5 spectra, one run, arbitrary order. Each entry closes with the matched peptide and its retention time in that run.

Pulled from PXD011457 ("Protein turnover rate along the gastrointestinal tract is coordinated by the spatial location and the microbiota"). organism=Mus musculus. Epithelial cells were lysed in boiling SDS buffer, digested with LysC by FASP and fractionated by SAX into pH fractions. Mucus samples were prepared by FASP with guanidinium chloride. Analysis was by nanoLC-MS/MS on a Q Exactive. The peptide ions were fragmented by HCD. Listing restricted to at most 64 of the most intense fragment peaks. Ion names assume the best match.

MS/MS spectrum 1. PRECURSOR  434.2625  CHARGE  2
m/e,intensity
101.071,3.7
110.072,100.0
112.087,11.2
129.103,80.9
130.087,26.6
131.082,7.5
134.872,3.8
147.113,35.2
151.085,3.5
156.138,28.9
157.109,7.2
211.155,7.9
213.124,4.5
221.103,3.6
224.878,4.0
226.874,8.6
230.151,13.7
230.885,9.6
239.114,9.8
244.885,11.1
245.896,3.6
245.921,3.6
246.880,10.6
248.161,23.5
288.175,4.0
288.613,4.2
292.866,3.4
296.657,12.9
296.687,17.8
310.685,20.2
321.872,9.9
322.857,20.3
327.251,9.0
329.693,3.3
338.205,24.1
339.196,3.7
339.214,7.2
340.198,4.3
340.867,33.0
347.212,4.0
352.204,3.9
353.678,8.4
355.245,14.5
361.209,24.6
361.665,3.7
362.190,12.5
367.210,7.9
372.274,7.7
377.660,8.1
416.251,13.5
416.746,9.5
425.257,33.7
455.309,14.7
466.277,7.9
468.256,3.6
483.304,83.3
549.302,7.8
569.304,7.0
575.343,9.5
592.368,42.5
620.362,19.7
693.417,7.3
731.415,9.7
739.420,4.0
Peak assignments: 147.113 is y1 +K, 248.161 is y2 +T, 355.245 is b3 +RVV, 483.304 is b4 +Q, 620.362 is b5 +H, 310.685 is b5++, 361.209 is b6++ +T, 129.103 is y1-H2O, 130.087 is y1-NH3, 230.151 is y2-H2O, 367.210 is y3-H2O, 466.277 is b4-NH3, 352.204 is b6-H2O++, 327.251 is a3, 455.309 is a4, 592.368 is a5, 425.257 is p-H2O++, 221.103 is int. HT-H2O, 239.114 is int. HT, 101.071 is immonium Q, 110.072 is immonium H, 112.087 is immonium R-NH3
What it could be:
1. RVVQHTK (good, 95%)
Retention time: 0.5 min

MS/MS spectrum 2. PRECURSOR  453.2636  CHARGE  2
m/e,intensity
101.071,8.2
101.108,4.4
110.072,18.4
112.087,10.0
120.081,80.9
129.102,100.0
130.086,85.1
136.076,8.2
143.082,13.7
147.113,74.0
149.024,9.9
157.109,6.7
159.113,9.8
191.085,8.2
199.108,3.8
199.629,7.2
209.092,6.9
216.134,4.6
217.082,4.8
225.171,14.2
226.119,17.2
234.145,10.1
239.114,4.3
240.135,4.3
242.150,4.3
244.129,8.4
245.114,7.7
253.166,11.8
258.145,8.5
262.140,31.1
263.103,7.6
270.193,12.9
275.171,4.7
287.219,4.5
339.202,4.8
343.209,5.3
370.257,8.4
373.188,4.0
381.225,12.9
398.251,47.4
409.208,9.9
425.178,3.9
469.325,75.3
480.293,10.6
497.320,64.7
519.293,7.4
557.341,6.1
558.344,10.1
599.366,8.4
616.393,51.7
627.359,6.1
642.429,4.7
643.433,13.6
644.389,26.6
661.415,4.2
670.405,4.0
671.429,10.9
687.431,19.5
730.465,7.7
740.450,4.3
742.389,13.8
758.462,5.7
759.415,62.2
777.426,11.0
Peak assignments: 147.113 is y1 +K, 262.140 is y2 +D, 409.208 is y3 +F, 270.193 is b2 +RL, 398.251 is b3 +Q, 497.320 is b4 +V, 644.389 is b5 +F, 759.415 is b6 +D, 129.102 is y1-H2O, 130.086 is y1-NH3, 244.129 is y2-H2O, 245.114 is y2-NH3, 253.166 is b2-NH3, 381.225 is b3-NH3, 480.293 is b4-NH3, 627.359 is b5-NH3, 742.389 is b6-NH3, 370.257 is a3, 469.325 is a4, 616.393 is a5, 242.150 is int. LQ, 263.103 is int. FD, 101.071 is immonium Q, 101.108 is immonium K, 112.087 is immonium R-NH3, 120.081 is immonium F
What it could be:
1. RLQVFDK (firm, 99%)
Retention time: 28.0 min

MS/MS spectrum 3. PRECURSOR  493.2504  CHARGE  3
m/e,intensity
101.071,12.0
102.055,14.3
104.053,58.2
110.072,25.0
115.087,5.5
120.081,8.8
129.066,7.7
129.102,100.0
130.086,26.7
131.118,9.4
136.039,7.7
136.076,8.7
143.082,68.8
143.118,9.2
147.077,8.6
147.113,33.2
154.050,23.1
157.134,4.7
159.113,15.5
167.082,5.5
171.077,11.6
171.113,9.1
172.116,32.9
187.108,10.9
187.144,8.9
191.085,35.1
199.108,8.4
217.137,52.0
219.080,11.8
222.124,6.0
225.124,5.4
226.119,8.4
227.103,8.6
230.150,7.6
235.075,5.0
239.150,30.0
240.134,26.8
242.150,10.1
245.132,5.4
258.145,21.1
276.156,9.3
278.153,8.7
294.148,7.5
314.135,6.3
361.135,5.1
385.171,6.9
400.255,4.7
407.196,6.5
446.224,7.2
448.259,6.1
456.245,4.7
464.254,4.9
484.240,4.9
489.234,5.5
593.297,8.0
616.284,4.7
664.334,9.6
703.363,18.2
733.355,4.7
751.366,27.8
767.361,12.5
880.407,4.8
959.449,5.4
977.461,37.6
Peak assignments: 147.113 is y1 +K, 276.156 is y2 +E, 407.196 is y3 +M, 593.297 is y5 +VS, 664.334 is y6 +A, 751.366 is y7 +S, 880.407 is y8 +E, 977.461 is y9 +P, 489.234 is y9++, 245.132 is b2 +ML, 129.102 is y1-H2O, 130.086 is y1-NH3, 258.145 is y2-H2O, 733.355 is y7-H2O, 959.449 is y9-H2O, 217.137 is a2, 314.135 is int. PES, 385.171 is int. PESA, 484.240 is int. PESAV, 101.071 is immonium Q, 102.055 is immonium E, 104.053 is immonium M
What it could be:
1. MLQKPESAVSMEK (firm, 99%)
Retention time: 40.8 min

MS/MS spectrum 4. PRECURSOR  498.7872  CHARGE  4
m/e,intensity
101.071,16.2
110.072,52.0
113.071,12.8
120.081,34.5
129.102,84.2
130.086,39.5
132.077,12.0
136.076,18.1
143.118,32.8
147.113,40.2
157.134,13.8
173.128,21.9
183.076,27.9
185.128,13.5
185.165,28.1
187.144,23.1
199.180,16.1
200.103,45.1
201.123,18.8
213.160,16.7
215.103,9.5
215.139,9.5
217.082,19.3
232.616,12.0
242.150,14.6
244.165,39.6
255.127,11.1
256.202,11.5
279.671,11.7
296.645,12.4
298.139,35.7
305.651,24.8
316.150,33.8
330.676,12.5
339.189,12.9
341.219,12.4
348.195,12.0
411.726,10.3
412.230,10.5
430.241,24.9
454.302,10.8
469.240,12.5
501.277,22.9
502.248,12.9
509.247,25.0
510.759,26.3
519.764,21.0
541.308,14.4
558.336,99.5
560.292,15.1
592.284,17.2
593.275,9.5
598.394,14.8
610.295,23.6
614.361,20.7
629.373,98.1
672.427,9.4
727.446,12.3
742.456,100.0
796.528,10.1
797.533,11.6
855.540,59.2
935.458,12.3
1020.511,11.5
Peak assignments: 147.113 is y1 +K, 558.336 is y5, 279.671 is y5++, 629.373 is y6 +A, 742.456 is y7 +L, 855.540 is y8 +L, 509.247 is b4, 255.127 is b4++, 610.295 is b5 +T, 305.651 is b5++, 411.726 is b7++ +IV, 469.240 is b8++ +D, 519.764 is b9++ +T, 129.102 is y1-H2O, 130.086 is y1-NH3, 201.123 is y2-NH3, 541.308 is y5-NH3, 120.081 is b2-H2O++, 592.284 is b5-H2O, 296.645 is b5-H2O++, 1020.511 is b9-H2O, 510.759 is b9-H2O++, 560.292 is b10-H2O++, 157.134 is int. LA-CO, 185.128 is int. LA, 185.165 is int. IV-CO, 187.144 is int. TI-CO, 213.160 is int. IV, 215.103 is int. VD, 215.139 is int. TI, 217.082 is int. DT, 298.139 is int. VDT-H2O, 316.150 is int. VDT, 412.230 is int. APRS, 101.071 is immonium Q, 110.072 is immonium H
What it could be:
1. KQDHTIVDTVLLAPRSAK (firm, 99%)
Retention time: 74.9 min

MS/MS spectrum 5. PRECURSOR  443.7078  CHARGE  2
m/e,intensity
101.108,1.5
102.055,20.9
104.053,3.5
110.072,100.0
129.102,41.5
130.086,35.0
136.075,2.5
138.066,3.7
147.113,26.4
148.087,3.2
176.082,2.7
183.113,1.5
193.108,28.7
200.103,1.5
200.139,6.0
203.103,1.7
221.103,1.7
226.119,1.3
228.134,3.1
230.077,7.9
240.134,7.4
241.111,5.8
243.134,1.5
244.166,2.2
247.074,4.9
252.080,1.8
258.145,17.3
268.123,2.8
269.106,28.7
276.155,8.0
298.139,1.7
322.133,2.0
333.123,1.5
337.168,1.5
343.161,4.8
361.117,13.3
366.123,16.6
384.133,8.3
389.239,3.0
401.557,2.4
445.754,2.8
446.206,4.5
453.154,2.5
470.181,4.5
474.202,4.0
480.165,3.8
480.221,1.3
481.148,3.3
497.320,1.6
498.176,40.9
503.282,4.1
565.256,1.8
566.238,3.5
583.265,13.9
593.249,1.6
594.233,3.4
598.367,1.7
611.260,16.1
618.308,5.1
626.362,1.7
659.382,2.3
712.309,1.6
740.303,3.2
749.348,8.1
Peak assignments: 147.113 is y1 +K, 276.155 is y2 +E, 389.239 is y3 +L, 503.282 is y4 +N, 618.308 is y5 +D, 749.348 is y6 +M, 269.106 is b2 +HM, 384.133 is b3 +D, 498.176 is b4 +N, 611.260 is b5 +L, 740.303 is b6 +E, 129.102 is y1-H2O, 130.086 is y1-NH3, 258.145 is y2-H2O, 366.123 is b3-H2O, 480.165 is b4-H2O, 481.148 is b4-NH3, 593.249 is b5-H2O, 594.233 is b5-NH3, 241.111 is a2, 470.181 is a4, 583.265 is a5, 712.309 is a6, 200.139 is int. NL-CO, 228.134 is int. NL, 230.077 is int. DN, 243.134 is int. LE, 247.074 is int. MD, 343.161 is int. DNL, 361.117 is int. MDN, 474.202 is int. MDNL, 101.108 is immonium K, 102.055 is immonium E, 104.053 is immonium M, 110.072 is immonium H
What it could be:
1. HMDNLEK (firm, 99%)
Retention time: 8.2 min